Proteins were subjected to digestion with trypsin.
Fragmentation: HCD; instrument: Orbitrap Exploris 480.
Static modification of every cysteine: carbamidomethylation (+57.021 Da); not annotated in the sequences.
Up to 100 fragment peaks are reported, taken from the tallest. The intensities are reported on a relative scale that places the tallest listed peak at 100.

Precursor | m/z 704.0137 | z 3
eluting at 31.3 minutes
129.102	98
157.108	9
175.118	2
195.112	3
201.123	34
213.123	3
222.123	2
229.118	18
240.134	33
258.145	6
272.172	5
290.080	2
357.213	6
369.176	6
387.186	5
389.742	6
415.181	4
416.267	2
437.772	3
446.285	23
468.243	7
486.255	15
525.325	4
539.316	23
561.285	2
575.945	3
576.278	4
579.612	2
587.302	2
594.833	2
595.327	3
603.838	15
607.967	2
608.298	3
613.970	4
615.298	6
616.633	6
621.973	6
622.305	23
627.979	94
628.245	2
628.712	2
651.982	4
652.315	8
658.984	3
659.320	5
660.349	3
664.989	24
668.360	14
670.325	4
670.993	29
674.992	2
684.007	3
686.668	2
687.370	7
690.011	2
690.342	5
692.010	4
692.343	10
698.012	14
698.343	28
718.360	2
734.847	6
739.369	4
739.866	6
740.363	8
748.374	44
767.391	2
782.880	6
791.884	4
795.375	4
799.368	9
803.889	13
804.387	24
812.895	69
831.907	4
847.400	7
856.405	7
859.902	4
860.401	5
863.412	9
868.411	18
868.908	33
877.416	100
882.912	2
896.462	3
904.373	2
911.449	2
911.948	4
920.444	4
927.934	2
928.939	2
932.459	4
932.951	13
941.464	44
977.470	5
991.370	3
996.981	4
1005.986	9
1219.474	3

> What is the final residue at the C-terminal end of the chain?
That is arginine (R).

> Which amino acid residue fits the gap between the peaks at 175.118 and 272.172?
A difference of 97.054 is observed; it matches proline (P), residue mass 97.053.

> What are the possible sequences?
VEKEECEEGEIPRPRPR (99%)

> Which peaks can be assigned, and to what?
157.108 is y1-H2O; 175.118 is y1; 201.123 is a2; 229.118 is b2; 240.134 is int EK-H2O; 258.145 is int EK; 272.172 is y2; 290.080 is int EC; 357.213 is b3; 369.176 is int EKE-H2O; 387.186 is int EKE; 389.742 is y6²⁺; 437.772 is y7-NH3²⁺; 446.285 is y7²⁺; 468.243 is b4-H2O; 486.255 is b4; 525.325 is y4; 539.316 is y9²⁺; 587.302 is a5; 594.833 is y10-H2O²⁺; 595.327 is y10-NH3²⁺; 603.838 is y10²⁺; 615.298 is b5; 627.979 is y15³⁺; 668.360 is y11²⁺; 670.993 is y16³⁺; 698.012 is prec-H2O³⁺; 698.343 is prec-NH3³⁺; 739.369 is y12-H2O²⁺; 739.866 is y12-NH3²⁺; 740.363 is y12-NH3²⁺ isotope; 748.374 is y12²⁺; 803.889 is y13-H2O²⁺; 804.387 is y13-NH3²⁺; 812.895 is y13²⁺; 868.411 is y14-H2O²⁺; 868.908 is y14-NH3²⁺; 877.416 is y14²⁺; 904.373 is b7; 932.459 is y15-H2O²⁺; 932.951 is y15-NH3²⁺; 941.464 is y15²⁺; 996.981 is y16-H2O²⁺; 1005.986 is y16²⁺; 1219.474 is b10